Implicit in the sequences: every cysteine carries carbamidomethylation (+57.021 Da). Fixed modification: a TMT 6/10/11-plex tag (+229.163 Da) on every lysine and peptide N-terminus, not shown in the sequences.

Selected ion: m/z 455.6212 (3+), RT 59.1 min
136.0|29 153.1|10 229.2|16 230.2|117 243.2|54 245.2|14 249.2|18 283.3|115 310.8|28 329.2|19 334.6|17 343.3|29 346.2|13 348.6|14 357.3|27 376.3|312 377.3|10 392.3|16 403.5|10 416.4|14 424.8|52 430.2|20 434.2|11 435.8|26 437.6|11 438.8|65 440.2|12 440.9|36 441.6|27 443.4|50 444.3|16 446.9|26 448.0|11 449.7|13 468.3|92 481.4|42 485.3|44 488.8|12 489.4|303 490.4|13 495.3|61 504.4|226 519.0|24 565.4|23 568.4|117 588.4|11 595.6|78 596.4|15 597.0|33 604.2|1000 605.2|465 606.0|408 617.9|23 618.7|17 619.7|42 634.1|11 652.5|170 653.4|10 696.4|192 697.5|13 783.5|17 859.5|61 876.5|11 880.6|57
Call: VRPMYLK
Conf.: 99%
PTMs: only the fixed ones
Formula: C58[13C]8H111N13[15N]2O13S
Monoisotopic mass: 1363.8416 Da
Precursor error: +0.2 ppm
Intensity explained: 33%
Protein match: Protein KRI1 homolog (KRI1, Q8N9T8)
Location: 110-116
Precursor neutral mass: 1363.842 Da
Order not fixed by the main ion series: P3-M4
Fragment ions: 376.3 -> y1, 489.4 -> y2, 696.4 -> b4-NH3, 652.5 -> y3, 468.3 -> b2-NH3, 438.8 -> b5++, 495.3 -> b6++, 859.5 -> b5-NH3, 880.6 -> y5, 243.2 -> b2++, 485.3 -> b2, 440.9 -> y5++, 136.0 -> immonium Y, 357.3 -> b4++, 519.0 -> y6++, 565.4 -> b3-NH3, 697.5 -> b4-NH3 isotope, 490.4 -> y2 isotope, 653.4 -> y3 isotope, 377.3 -> y1 isotope

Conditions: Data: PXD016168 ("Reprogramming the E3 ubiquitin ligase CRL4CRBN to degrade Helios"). Sampled organism(s): Homo sapiens. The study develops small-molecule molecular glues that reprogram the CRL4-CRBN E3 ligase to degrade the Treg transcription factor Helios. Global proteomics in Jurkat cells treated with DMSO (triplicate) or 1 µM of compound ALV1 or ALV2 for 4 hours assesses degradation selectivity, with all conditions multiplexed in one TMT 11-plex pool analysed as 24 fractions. The sample: run type: fraction series; strain: Jurkat; material: cells; health: T-cell acute lymphoblastic leukemia cell line; time: 4 hours; tmt channels: vehicle (DMSO) x3, ALV1 1 µM, ALV2 1 µM; fraction: 8. Proteolytic enzyme: trypsin. Spectra were recorded on Orbitrap Fusion Lumos using CID fragmentation. Low-resolution MS/MS; allow 0.5 m/z on fragment masses.